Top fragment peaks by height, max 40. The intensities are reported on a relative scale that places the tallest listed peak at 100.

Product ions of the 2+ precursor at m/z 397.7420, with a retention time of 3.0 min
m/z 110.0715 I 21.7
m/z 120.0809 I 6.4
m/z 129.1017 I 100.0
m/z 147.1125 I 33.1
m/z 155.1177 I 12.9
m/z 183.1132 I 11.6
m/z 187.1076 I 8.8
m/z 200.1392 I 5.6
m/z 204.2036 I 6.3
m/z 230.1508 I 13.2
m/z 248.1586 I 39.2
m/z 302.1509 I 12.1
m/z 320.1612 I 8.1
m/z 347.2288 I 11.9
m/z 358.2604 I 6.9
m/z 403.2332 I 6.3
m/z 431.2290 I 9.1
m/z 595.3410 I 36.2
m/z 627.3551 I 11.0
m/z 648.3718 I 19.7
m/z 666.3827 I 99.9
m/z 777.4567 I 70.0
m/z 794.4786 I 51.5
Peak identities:
  147.11 y1
  248.16 y2
  347.23 y3
  595.34 y5
  666.38 y6
  200.14 b2
  648.37 b6
  129.10 y1-H2O
  230.15 y2-H2O
  183.11 b2-NH3
  431.23 b4-NH3
  794.48 parent
  302.15 internal ATF-H2O
  320.16 internal ATF
  120.08 imm. F
ID: KATFVTK
Est. probability: 99%
Competing matches: none found
Modified residues: none
Formula: C37H63N9O10
Intensity explained: 76%
Measured neutral mass: 793.469 Da
Residues whose order the peaks leave open: T3-F4

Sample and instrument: The proteins underwent trypsin digestion.